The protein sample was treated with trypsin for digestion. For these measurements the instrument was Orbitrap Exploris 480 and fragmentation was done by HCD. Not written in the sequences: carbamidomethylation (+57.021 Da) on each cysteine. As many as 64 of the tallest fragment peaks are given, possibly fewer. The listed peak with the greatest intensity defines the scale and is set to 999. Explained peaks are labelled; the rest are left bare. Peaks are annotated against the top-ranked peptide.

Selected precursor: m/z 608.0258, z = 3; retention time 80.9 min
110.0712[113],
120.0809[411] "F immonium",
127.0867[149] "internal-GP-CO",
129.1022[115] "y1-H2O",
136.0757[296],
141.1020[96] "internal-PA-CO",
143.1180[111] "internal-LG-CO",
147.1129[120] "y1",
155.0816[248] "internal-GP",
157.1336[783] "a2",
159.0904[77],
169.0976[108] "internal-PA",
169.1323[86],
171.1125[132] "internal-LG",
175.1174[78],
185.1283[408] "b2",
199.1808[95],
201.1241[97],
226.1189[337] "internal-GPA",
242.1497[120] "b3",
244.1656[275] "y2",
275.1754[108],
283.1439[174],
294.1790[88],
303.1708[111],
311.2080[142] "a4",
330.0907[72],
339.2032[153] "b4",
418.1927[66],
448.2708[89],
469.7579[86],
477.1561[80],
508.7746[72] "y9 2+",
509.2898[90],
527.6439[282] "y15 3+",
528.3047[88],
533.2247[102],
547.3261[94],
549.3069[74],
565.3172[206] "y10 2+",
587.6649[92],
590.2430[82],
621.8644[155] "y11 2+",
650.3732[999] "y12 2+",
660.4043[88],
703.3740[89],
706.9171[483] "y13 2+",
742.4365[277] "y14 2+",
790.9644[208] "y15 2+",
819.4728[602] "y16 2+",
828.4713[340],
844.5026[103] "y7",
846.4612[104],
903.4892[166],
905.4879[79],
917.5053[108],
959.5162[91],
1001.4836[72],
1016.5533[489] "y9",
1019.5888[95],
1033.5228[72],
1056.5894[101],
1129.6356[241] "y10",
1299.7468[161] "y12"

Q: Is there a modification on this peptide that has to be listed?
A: None.

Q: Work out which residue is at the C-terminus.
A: Lysine (K)

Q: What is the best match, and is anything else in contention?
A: ALGPALGLLGDSFRPLPK [0.99]